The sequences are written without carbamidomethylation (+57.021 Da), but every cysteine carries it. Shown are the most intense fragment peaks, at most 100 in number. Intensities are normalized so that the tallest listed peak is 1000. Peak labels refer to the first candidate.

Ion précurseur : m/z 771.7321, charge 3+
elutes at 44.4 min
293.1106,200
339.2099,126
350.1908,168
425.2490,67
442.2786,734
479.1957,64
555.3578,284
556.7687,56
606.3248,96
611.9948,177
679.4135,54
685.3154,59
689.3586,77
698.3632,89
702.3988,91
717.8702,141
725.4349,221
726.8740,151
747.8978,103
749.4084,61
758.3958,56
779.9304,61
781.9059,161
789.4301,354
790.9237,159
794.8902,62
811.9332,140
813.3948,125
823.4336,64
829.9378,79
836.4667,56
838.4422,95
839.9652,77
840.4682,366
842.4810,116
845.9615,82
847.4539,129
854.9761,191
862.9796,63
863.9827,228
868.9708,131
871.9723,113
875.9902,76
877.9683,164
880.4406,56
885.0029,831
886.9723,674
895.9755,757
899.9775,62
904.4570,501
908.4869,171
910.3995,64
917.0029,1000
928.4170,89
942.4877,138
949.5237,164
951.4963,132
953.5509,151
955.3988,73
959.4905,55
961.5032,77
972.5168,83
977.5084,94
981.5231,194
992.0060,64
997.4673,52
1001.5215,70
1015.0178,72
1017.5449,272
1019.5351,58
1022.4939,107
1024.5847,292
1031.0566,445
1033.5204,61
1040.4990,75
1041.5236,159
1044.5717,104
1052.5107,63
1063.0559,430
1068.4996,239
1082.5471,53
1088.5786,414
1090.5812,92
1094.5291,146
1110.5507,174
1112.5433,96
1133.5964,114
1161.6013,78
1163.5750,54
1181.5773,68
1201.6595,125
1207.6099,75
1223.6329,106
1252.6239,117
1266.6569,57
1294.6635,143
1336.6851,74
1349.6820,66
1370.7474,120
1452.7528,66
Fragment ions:
  442.28 y4
  555.36 y5
  702.40 y6
  789.43 y7
  928.42 y8
  1112.54 y10
  556.77 y10²⁺
  698.36 y13²⁺
  689.36 b6
  1088.58 b10
  1201.66 b11
  425.25 y4-NH3
  725.43 y7-CH4SO
  910.40 y8-H2O
  977.51 y9-CH4SO
  1094.53 y10-H2O
  1207.61 y11-H2O
Peptide call: SVYEPLQTGLIAIDSM(+15.99)IPIGR, carrying an aluminium ion in place of three protons (+23.958 Da) at an undetermined site (prob. 40%)

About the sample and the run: The sample under study is from Arabidopsis thaliana. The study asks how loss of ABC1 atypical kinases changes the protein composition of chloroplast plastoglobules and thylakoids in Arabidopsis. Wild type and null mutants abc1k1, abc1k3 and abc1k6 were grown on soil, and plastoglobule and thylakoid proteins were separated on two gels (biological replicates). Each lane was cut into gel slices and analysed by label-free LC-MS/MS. The sample: strain: Col-0; time: 2.5 weeks growth; medium: soil, 16 hour photoperiod. Digestion: trypsin. Which instrument? Q Exactive.